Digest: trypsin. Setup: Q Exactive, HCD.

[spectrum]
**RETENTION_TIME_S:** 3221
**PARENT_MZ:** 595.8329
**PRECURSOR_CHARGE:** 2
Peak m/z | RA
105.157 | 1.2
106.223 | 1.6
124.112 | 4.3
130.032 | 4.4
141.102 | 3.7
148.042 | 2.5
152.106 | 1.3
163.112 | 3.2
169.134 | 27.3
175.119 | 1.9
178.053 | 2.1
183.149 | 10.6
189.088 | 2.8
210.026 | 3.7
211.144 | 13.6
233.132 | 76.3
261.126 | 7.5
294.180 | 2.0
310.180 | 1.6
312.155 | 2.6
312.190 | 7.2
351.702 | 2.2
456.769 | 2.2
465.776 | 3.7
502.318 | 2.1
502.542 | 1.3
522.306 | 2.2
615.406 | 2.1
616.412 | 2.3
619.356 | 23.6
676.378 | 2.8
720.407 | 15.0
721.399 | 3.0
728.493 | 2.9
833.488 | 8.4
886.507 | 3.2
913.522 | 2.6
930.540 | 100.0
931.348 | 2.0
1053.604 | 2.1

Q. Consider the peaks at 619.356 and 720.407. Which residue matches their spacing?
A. A residue mass of 101.048, that of threonine (T), matches the observed gap of 101.051.

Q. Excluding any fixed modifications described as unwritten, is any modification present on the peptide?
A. Yes, it is modified: oxidation on M1.

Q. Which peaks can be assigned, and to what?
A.
ion	m/z
y1 +R	175.119
y4 +LFS	522.306
y5 +P	619.356
y5^2	310.180
y6 +T	720.407
y7 +L	833.488
y8 +P	930.540
y8^2	465.776
b2 +M(ox)I	261.126
y6-H2O^2	351.702
y8-NH3	913.522
y8-H2O^2	456.769
b3-CH4SO	294.180
a2	233.132
int(IP-CO)	183.149
int(IP)	211.144
int(PLT)	312.190

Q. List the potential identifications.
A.
#1 M(ox)IPLTPLFSR, probability 99%

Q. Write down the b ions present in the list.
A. b2.

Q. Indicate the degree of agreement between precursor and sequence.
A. Calculated m/z 595.8337 implies an error of -1.4 ppm.

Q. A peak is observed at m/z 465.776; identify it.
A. m/z 465.776 is identified as y8^2, representing the last 8 residues (PLTPLFSR), charge 2+.